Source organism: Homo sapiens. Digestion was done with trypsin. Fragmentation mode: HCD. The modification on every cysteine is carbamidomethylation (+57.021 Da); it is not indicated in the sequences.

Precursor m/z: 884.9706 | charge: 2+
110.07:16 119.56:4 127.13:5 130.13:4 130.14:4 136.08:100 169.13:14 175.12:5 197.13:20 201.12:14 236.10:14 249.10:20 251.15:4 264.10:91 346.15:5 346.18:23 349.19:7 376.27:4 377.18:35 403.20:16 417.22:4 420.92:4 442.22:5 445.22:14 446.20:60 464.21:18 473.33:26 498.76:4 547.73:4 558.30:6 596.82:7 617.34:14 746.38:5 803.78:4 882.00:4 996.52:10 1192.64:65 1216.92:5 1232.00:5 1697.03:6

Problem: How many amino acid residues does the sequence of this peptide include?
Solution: Peptide length = 15 residues.

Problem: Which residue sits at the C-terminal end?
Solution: The residue is arginine (R).

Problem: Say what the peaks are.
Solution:
imm H	110.07
imm Y	136.08
internal PV-28	169.13
y1	175.12
internal PV	197.13
internal IS	201.12
a2	236.10
internal IH	251.15
b2	264.10
a3	349.19
b3	377.18
y7^2	442.22
b4-18	446.20
b4	464.21
y8^2	498.76
y10^2	596.82
y5	617.34
y6	746.38
y8	996.52
y10	1192.64

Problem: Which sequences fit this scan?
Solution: [Carbamyl]-GYISIPVIHEQNVTR
Match probability: 99%

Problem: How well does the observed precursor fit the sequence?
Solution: The deviation from the calculated m/z of 884.9707 is -0.1 ppm.